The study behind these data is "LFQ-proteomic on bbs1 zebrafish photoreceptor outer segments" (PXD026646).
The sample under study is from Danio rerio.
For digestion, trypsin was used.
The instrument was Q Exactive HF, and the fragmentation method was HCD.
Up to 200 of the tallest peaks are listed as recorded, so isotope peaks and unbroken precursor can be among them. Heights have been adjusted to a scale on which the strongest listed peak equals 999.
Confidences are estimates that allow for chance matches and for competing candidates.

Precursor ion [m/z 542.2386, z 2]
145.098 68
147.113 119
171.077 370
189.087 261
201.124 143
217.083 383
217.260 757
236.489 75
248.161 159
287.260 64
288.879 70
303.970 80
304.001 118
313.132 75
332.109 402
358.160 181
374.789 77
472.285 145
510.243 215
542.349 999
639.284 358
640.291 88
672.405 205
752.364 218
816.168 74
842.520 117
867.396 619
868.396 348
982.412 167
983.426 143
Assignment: TDDIEMMTK
Confidence: 99%
Modified residues: none; Chemical formula: C43H74N10O18S2; Bond coverage: 7 of 8; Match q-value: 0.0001; Protein match: Amino acid transporter (slc1a2b, A0A8N7UZX7); Protein positions: 497-505; Protein's organism: Danio rerio; Precursor neutral mass: 1082.463 Da; Order not shown by the fragments: none
Fragment matches: 867.40 [y7], 332.11 [b3], 217.08 [b2], 639.28 [y5], 868.40 [y7+i], 189.09 [a2], 752.36 [y6], 510.24 [y4], 358.16 [internal-DIE], 982.41 [y8], 248.16 [y2], 147.11 [y1], 640.29 [y5+i]